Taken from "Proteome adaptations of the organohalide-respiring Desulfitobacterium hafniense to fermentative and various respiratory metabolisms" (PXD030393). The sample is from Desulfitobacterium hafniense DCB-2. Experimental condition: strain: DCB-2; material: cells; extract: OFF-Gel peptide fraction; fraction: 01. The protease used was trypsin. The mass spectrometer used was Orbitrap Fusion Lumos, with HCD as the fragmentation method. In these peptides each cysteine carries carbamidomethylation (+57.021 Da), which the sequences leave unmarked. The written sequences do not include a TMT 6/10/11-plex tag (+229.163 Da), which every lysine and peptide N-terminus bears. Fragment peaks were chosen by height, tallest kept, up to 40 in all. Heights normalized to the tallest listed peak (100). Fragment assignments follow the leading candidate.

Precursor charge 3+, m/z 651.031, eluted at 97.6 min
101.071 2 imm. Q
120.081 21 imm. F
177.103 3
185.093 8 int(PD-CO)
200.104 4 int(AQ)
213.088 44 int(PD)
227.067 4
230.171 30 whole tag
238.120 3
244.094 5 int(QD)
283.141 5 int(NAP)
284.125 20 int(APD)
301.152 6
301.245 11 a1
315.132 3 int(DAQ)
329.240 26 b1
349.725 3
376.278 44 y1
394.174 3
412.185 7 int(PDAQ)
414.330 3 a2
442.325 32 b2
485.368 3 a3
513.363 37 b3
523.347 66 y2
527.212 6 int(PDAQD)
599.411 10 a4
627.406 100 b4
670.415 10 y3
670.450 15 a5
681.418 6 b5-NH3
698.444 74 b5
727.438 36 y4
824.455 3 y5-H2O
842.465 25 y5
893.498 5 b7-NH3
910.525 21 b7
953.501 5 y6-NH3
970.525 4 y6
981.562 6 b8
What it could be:
1. VLANAPDAQDGFFK (confidence 0.99)
Modifications: only the fixed ones; Elemental formula: C84[13C]8H141N19[15N]2O25; Intensity explained: 97%; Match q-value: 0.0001; Measured neutral mass: 1950.071 Da; Order not fixed by the main ion series: P6-D7